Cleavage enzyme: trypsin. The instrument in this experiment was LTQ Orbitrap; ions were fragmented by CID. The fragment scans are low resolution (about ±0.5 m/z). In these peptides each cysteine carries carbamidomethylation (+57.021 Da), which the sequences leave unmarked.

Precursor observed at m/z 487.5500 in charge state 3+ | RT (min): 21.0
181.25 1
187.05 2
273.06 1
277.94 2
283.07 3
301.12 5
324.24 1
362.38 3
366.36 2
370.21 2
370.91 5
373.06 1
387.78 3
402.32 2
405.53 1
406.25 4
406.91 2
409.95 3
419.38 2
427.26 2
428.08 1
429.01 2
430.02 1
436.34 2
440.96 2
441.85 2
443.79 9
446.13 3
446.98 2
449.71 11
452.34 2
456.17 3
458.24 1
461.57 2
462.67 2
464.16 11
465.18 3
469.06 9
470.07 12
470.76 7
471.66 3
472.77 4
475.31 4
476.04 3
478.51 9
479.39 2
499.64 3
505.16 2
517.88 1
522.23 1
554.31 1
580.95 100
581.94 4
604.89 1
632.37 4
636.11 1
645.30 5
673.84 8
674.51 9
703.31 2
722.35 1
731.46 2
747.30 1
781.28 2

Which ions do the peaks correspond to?
406.25 y7^2, 470.76 y8^2 +E, 580.95 y10^2 +YG, 645.30 y11^2 +E, 673.84 y12^2 +G, 449.71 y12^3, 301.12 b4, 464.16 b5 +Y, 443.79 y12-H2O^3, 283.07 b4-H2O, 446.13 b5-H2O, 465.18 b5 M+1

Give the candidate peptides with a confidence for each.
* GGGEYGEAWHNAGR (confidence 99%)

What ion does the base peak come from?
What appears at m/z 580.95 is y10^2, namely the last 10 residues (YGEAWHNAGR), charge 2+.

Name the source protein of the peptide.
Prolyl endopeptidase (Tb10.6k15.2520, Q38AG2), residues 501 to 514.

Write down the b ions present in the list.
b4 and b5.

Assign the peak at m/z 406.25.
m/z 406.25 is assigned as y7^2, that is, the last 7 residues (AWHNAGR), charge 2+.